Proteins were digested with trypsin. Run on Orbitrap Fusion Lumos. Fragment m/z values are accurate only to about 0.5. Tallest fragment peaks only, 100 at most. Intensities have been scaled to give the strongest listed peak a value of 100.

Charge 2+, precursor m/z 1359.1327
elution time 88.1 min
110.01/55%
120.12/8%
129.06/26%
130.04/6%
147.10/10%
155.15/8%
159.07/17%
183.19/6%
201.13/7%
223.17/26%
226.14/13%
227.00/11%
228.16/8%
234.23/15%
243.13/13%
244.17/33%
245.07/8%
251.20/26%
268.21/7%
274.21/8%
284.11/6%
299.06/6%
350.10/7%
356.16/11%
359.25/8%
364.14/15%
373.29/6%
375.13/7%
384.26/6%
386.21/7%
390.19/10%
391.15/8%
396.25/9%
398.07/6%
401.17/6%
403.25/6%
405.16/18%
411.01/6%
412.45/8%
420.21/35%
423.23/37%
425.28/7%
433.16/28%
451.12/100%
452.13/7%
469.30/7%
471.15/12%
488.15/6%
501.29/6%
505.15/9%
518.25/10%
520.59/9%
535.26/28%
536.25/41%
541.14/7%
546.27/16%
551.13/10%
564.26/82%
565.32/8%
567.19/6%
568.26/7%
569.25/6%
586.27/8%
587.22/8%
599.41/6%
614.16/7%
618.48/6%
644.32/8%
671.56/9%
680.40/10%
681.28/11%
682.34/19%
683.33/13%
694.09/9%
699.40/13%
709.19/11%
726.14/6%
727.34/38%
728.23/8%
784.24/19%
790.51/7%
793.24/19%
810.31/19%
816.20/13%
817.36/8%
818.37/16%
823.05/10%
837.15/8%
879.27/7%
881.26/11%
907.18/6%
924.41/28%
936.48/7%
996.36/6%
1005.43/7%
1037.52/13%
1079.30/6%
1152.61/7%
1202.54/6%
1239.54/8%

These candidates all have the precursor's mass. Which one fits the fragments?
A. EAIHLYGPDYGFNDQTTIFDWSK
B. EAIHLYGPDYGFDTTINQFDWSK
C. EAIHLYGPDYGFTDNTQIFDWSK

The answer is B.

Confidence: 0.99
Ions assigned: y1 147.10, y2 234.23, y3 420.21, y4 535.26, y5 682.34, y6 810.31, y7 924.41, y8 1037.52, y10 1239.54, y20^2 1202.54, b2 201.13, b4 451.12, b5 564.26, b6 727.34, b7 784.24, y1-H2O 129.06, y3-NH3 403.25, y4-NH3 518.25, b2-H2O 183.19, b4-H2O 433.16, b5-H2O 546.27, a4 423.23, a5 536.25, a6 699.40, Imm-H 110.01, Imm-F 120.12, Imm-W 159.07, b4 M+1 452.13, b5 M+1 565.32, b6 M+1 728.23